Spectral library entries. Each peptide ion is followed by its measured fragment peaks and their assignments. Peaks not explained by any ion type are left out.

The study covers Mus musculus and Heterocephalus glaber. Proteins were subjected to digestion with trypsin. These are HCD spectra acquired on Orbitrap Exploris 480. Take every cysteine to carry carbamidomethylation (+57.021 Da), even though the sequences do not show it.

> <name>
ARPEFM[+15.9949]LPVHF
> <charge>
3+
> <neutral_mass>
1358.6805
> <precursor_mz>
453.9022
{601.31, 100.00} b5
{303.15, 79.00} y2
{120.08, 49.83} F immonium
{110.07, 48.00} H immonium
{499.27, 47.09} y4
{748.34, 32.62} b6
{573.32, 19.68} a5
{612.35, 18.55} y5
{334.19, 18.43} int PVH
{374.68, 16.70} b6^2
{211.12, 16.59} b2-NH3
{583.30, 14.94} b5-H2O
{432.57, 13.34} prec-CH4SO^3
{684.35, 12.92} b6-CH4SO
{250.14, 12.32} y4^2
{228.15, 10.74} b2
{285.14, 10.68} y2-H2O
{237.14, 8.87} int VH
{402.21, 7.54} y3
{166.09, 7.48} y1
{481.26, 5.50} y4-H2O
{730.34, 5.36} b6-H2O
{301.16, 4.65} b5^2
{447.27, 4.35} int LPVH
{227.10, 4.10} int PE
{993.55, 3.44} b9-CH4SO
{211.14, 2.92} int LP
{759.39, 2.85} y6
{365.67, 2.84} b6-H2O^2
{199.11, 2.77} int PE-CO
Est. probability: 0.99

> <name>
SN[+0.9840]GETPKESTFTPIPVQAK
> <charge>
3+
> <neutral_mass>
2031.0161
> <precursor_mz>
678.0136
{542.33, 100.00} y5
{752.47, 55.37} y7
{120.08, 23.07} F immonium
{183.15, 19.92} int PI-CO
{325.19, 14.48} int PVQ
{1032.45, 11.58} b10
{129.10, 11.22} y1-H2O
{690.35, 10.21} int PKESTF
{853.52, 9.35} y8
{346.21, 8.96} y3
{211.14, 8.83} int PI
{655.42, 7.69} y6
{396.23, 7.64} int PVQA
{1014.44, 7.20} b10-H2O
{376.74, 6.14} y7^2
{490.18, 6.04} b5
{389.13, 5.93} b4
{1179.52, 5.67} b11
{672.34, 5.43} prec-NH3^3
{329.18, 5.11} y3-NH3
{1280.58, 4.86} b12
{197.13, 4.53} int PV
{328.20, 4.18} y3-H2O
{169.13, 3.96} int PV-CO
{931.40, 3.96} b9
{271.67, 3.84} y5^2
{199.11, 3.79} int TP
{472.17, 3.50} b5-H2O
{226.16, 3.48} int PK
{1262.57, 3.47} b12-H2O
{631.78, 3.46} b12-H2O^2
{689.32, 3.25} b13^2
{249.12, 3.15} int TF
{203.07, 3.10} b2
{221.13, 3.06} int TF-CO
{147.11, 2.89} y1
{507.72, 2.58} b10-H2O^2
{445.28, 2.54} y4
{171.11, 2.36} int TP-CO
{218.15, 2.34} y2
{260.09, 2.30} b3
Est. probability: 0.98